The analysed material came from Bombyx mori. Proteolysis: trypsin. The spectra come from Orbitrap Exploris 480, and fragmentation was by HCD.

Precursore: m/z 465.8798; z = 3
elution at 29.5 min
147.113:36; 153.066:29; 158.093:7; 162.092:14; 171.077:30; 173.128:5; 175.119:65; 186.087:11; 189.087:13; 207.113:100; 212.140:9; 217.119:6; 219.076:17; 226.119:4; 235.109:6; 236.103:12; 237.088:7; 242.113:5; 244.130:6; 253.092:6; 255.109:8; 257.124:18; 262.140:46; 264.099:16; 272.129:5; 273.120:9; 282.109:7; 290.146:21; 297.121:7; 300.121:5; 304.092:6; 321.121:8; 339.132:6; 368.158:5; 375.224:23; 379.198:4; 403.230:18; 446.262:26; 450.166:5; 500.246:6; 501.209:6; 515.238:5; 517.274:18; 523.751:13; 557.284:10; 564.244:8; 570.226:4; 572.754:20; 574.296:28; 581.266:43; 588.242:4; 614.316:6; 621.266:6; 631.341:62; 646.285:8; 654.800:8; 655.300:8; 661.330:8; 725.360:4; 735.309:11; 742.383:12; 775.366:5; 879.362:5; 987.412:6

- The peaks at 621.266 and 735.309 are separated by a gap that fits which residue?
  A difference of 114.043 is observed; it matches asparagine (N), residue mass 114.043.

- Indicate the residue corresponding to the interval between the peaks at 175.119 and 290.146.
  That is a gap of 115.027, so it matches aspartate (D) (residue mass 115.027).

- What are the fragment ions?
  a2 207.113
y1 175.119
y10++ 581.266
y5 574.296
y2 290.146
y10-NH3++ 572.754
y3 403.230
y4 517.274
y9++ 523.751
b6 735.309
y2-NH3 273.120
y6 661.330
y11++ isotope 655.300
y11++ 654.800
y11-NH3++ 646.285
y1-NH3 158.093
b2 235.109
int(DRDN) 501.209
y4-NH3 500.246
b5 621.266
b8 879.362
y7 775.366
y9-NH3++ 515.238
b6++ 368.158

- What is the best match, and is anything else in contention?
  SFDRDNSGNIDR, 0.99

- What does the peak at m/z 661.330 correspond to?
  m/z 661.330 is labelled y6, which refers to the last 6 residues (SGNIDR), charge 1+.

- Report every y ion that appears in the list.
  y1, y2, y3, y4, y5, y6, y7, y9, y10 and y11.

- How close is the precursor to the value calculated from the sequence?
  A theoretical m/z of 465.8798 puts the error at +0.1 ppm.

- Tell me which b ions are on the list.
  b2, b5, b6 and b8.